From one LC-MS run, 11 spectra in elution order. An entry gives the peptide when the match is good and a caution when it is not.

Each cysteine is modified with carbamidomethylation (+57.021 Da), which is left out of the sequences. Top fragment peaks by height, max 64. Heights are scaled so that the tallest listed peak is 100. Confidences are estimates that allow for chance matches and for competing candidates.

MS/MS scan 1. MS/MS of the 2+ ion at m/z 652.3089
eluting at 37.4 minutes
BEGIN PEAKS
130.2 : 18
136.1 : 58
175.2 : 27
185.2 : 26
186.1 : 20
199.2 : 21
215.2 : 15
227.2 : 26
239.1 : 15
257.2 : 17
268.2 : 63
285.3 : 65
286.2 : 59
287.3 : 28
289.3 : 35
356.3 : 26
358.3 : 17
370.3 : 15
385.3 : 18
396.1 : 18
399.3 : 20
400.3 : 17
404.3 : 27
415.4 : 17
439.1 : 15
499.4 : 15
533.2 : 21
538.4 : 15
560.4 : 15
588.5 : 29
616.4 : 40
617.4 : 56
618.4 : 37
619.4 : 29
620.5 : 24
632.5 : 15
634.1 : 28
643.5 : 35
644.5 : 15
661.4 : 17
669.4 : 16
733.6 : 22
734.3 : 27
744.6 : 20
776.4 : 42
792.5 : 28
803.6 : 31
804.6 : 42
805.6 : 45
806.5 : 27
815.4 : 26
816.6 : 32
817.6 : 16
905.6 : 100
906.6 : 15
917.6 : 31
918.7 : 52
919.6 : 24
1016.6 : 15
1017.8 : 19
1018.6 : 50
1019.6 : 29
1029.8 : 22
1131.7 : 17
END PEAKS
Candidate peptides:
1. ATLIEDQEN(deam)GGR, confident
Mass error: -1.5 ppm; Share of listed intensity explained: 28%; Observed mass: 1302.603 Da
Fragment matches:
mz,ion
905.6,y8
268.2,b3-H2O
1018.6,y9
776.4,y7
643.5,precursor-H2O++
289.3,y3
1019.6,y9 M+1
175.2,y1
404.3,y4
533.2,y5
399.3,b4
661.4,y6
1131.7,y10
906.6,y8 M+1
215.2,y2-NH3

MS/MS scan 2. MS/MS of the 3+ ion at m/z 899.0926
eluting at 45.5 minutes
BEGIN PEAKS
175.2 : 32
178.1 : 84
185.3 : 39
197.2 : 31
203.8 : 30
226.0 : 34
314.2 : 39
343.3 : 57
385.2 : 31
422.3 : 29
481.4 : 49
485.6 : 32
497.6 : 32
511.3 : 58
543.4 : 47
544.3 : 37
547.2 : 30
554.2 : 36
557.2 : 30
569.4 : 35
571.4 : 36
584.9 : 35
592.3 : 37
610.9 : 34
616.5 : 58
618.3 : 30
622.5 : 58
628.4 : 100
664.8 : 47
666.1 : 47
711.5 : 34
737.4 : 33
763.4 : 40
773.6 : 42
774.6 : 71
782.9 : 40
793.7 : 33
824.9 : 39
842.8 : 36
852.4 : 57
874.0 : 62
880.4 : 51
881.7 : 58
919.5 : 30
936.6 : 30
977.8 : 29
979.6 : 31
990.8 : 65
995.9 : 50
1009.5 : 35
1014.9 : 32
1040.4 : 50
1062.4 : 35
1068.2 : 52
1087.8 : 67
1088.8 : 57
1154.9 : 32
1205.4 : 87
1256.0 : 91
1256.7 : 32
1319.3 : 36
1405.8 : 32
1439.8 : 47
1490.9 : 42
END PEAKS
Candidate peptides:
1. SSGAAPTPANTPSDNAPAPSESAGVANAGK isolated at M+1, probable
Share of listed intensity explained: 18%; Observed mass: 2694.256 Da (M+1 peak)
Fragment matches:
mz,ion
774.6,y9
1087.8,y12
990.8,y11
616.5,y7
1088.8,y12 M+1
1040.4,b23++
1439.8,b16
1062.4,y23++
175.2,b2
977.8,y21++

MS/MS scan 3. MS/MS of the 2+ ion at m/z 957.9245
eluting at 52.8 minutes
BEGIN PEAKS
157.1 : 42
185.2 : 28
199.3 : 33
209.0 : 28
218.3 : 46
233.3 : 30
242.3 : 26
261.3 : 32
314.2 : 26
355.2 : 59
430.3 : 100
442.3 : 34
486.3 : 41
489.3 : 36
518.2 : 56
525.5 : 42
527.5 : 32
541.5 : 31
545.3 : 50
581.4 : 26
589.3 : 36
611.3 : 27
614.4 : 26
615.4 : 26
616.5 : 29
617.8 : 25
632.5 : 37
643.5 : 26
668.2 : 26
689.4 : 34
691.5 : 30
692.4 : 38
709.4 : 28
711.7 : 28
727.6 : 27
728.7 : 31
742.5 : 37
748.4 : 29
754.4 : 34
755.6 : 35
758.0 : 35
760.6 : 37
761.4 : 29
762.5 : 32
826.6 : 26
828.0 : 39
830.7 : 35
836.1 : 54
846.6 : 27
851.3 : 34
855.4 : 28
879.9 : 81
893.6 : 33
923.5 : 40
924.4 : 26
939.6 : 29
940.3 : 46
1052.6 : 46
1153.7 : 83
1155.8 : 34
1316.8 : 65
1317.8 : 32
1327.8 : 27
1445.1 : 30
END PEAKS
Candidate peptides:
1. GVSPEQYTEYQSDPDAK isolated at M+1, confident
Share of listed intensity explained: 35%; Observed mass: 1913.834 Da (M+1 peak)
Fragment matches:
mz,ion
430.3,y4
1153.7,y10
879.9,y15++
1316.8,y11
836.1,y14++
545.3,y5
218.3,y2
1052.6,y9
157.1,b2
923.5,y8
632.5,y6
760.6,y7
1317.8,y11 M+1
615.4,y6-NH3
614.4,y6-H2O
924.4,y8 M+1
581.4,b6-NH3

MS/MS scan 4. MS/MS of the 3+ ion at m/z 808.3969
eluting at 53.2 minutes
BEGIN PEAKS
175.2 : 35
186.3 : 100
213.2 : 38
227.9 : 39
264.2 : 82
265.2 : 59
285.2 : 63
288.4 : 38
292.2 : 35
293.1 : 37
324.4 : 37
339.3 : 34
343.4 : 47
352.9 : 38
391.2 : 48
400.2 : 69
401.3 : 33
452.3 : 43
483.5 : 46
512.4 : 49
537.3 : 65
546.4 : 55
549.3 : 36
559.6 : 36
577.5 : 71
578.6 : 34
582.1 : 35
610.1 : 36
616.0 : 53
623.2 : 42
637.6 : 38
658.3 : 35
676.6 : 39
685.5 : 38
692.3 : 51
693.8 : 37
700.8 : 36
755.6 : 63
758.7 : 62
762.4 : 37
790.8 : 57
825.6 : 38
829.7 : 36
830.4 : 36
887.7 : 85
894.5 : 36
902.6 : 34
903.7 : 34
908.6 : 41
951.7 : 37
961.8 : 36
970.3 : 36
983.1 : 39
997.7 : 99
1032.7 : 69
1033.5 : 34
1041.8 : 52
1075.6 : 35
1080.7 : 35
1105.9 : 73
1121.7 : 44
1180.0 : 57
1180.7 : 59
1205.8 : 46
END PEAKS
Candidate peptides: unassigned
Observed mass: 2422.169 Da

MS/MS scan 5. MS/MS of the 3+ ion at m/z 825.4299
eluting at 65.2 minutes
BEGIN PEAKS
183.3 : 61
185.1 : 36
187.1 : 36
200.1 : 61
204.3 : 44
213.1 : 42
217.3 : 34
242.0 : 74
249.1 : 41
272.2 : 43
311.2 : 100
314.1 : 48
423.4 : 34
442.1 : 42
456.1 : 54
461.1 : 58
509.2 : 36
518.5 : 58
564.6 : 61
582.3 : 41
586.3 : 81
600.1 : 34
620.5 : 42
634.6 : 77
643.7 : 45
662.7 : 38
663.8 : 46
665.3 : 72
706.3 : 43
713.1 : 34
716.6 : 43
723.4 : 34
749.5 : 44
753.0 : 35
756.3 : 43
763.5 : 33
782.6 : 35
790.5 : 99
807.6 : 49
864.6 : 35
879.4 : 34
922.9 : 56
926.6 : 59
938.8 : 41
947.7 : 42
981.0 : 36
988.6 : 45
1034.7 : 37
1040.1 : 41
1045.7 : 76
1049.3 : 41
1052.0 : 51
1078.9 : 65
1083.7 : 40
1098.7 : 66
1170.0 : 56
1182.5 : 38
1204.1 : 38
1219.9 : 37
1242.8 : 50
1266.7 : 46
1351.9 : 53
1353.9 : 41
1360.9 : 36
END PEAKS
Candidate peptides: none found
Observed mass: 2473.268 Da

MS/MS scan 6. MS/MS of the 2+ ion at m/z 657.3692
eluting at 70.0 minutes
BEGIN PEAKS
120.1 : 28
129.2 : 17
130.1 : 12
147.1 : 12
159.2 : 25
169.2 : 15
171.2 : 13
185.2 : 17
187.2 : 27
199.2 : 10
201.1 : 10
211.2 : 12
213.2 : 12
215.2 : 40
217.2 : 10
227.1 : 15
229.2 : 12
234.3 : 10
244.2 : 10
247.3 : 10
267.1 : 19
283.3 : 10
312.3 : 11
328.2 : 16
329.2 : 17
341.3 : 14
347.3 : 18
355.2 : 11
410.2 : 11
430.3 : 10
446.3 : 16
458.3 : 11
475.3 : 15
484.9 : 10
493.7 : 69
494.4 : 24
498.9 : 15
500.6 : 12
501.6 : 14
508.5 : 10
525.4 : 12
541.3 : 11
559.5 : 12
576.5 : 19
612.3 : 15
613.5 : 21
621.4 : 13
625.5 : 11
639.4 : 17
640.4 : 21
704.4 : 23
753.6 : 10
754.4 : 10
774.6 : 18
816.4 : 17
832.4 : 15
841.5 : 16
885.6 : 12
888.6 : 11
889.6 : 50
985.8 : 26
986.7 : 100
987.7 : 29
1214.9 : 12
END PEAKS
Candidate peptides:
1. VDLPN(deam)SQIVLSK, probable
Mass error: +0.0 ppm; Share of listed intensity explained: 40%; Observed mass: 1312.724 Da
Fragment matches:
mz,ion
986.7,y9
493.7,y9++
889.6,y8
215.2,b2
987.7,y9 M+1
187.2,a2
774.6,y7
347.3,y3
129.2,y1-H2O
446.3,y4
328.2,b3
1214.9,y11
147.1,y1
559.5,y5
234.3,y2
217.2,y2-NH3

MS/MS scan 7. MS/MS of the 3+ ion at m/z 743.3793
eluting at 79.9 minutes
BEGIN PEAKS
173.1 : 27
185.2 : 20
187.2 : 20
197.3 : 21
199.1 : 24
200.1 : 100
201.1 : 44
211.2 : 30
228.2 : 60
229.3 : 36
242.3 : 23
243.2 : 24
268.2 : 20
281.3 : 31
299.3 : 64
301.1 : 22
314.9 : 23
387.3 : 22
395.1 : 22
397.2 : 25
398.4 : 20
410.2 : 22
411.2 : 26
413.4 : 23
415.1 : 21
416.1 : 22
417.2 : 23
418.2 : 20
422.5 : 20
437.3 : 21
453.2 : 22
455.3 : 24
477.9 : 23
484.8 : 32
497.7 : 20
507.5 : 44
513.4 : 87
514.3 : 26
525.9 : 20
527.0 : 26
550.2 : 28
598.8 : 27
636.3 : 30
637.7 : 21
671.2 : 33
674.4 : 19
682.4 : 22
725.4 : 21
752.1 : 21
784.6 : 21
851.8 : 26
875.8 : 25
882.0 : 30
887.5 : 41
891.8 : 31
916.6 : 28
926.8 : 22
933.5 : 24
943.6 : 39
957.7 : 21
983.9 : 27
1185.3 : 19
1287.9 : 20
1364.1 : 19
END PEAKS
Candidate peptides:
1. NLAVESIHETM(ox)VSMGVPLQR isolated at M+1, likely
Observed mass: 2227.116 Da (M+1 peak)
Fragment matches:
mz,ion
200.1,a2
513.4,y4
299.3,b3
228.2,b2
887.5,y8
671.2,b12++
281.3,b3-H2O
211.2,b2-NH3
514.3,y4 M+1
416.1,y3
682.4,y12++

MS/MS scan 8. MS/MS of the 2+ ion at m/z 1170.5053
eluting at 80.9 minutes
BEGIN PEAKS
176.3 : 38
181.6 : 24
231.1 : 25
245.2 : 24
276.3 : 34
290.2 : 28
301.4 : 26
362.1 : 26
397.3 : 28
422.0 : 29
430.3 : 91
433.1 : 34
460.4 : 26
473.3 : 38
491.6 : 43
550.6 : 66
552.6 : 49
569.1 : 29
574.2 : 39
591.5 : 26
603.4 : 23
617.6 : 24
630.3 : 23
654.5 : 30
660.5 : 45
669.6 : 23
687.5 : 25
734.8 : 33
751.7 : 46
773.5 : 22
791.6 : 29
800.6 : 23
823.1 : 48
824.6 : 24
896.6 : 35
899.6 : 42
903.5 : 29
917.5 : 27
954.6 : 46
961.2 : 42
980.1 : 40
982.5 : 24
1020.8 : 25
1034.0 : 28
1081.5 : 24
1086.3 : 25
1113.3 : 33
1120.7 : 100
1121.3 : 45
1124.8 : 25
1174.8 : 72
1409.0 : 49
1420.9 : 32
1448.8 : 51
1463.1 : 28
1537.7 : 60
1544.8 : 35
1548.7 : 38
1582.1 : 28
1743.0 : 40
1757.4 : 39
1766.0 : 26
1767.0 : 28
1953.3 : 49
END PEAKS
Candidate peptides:
1. VM(ox)DVIIDEFNDDEDDQPGTR isolated at M+1, probable
Share of listed intensity explained: 22%; Observed mass: 2338.996 Da (M+1 peak)
Fragment matches:
mz,ion
1120.7,y19++
430.3,y4
1537.7,y13
574.2,b5 or y10++
276.3,y2
903.5,a8
1767.0,y15 M+1
917.5,y8
362.1,b3
1766.0,y15
687.5,b6
669.6,b6-H2O

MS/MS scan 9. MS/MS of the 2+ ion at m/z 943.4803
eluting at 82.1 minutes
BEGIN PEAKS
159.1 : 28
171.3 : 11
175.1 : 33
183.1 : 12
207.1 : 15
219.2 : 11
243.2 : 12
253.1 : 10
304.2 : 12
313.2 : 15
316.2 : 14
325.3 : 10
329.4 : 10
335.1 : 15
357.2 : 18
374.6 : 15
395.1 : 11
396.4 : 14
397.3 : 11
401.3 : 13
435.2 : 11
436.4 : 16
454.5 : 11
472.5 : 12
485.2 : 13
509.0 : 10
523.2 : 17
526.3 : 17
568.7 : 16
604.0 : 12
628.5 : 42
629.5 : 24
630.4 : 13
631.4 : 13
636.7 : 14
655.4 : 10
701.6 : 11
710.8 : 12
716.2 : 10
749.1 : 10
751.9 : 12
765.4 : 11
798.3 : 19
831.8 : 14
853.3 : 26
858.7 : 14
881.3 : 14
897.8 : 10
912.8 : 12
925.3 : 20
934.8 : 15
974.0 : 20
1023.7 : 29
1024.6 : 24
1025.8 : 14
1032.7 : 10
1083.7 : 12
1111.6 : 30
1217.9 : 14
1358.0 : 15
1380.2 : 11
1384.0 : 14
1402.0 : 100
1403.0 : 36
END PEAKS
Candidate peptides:
1. LGSVQPSDEN(deam)GTDLLAIR, likely
Observed mass: 1884.946 Da
Fragment matches:
mz,ion
1402.0,y13
1403.0,y13 M+1
175.1,y1
357.2,b4
934.8,precursor-H2O++
858.7,y8 or y16++
1217.9,y11
485.2,b5
472.5,y4
454.5,y4-H2O
701.6,y13++
171.3,b2
329.4,a4

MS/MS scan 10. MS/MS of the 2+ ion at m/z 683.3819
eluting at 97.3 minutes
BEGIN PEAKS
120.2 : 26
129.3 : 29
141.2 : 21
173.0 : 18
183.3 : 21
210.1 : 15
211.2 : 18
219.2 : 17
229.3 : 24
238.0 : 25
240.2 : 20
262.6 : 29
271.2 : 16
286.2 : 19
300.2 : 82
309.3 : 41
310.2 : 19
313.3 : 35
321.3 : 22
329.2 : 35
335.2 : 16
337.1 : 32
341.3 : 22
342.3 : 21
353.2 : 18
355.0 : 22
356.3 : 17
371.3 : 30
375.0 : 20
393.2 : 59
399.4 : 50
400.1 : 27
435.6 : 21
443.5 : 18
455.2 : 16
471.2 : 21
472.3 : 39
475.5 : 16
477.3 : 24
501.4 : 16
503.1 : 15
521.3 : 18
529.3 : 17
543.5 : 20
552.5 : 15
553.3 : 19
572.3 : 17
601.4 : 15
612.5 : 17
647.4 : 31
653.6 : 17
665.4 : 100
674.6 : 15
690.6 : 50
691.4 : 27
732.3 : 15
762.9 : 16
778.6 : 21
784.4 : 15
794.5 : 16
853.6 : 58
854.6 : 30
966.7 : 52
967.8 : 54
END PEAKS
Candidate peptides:
1. LDAVIYFAPLSR isolated at M+1, confident
Share of listed intensity explained: 26%; Observed mass: 1364.749 Da (M+1 peak)
Fragment matches:
mz,ion
300.2,b3
853.6,y7
966.7,y8
690.6,y6
399.4,b4
472.3,y4
854.6,y7 M+1
120.2,immonium F
229.3,b2
543.5,y5
211.2,b2-H2O

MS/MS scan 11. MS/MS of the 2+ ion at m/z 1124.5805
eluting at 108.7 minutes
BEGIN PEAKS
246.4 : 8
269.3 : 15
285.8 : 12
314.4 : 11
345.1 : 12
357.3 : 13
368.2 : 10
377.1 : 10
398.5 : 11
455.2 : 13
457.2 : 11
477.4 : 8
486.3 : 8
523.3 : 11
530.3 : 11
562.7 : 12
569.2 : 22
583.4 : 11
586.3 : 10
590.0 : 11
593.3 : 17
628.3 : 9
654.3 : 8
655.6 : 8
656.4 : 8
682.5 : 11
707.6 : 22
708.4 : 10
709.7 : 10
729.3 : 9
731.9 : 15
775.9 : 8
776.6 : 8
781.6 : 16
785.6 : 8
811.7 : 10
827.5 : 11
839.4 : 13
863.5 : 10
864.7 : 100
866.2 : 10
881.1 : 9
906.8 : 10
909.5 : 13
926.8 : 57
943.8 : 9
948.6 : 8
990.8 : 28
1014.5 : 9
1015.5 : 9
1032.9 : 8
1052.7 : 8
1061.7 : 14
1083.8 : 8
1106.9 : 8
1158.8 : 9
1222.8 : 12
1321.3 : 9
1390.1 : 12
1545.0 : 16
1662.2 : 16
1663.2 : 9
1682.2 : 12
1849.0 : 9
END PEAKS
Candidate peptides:
1. TAIANDPSSEVTAGLINTFVAR isolated at M+1, likely
2. TAIAN(deam)DPSSEVTAGLINTFVAR, unlikely
Observed mass: 2247.146 Da (M+1 peak)
Fragment matches (best match):
mz,ion
990.8,y9
569.2,b6-NH3
707.6,y6
593.3,y5
1061.7,y10
839.4,b9-H2O
357.3,b4
345.1,y3
586.3,b6
708.4,y6 M+1
246.4,y2

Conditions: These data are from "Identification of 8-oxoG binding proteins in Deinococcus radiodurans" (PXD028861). Organism(s): Deinococcus radiodurans R1 = ATCC 13939 = DSM 20539. The study searches for proteins in Deinococcus radiodurans that preferentially bind RNA carrying the oxidative lesion 8-oxoG. Whole-cell lysates were pulled down with biotinylated RNA oligonucleotides carrying 8-oxoG or unmodified guanine, and the bound proteins were identified by LC-MS/MS and compared between the two baits. enzyme=trypsin. Peptide fragmentation: HCD. Fragment masses are of low resolution, good to about 0.5 m/z.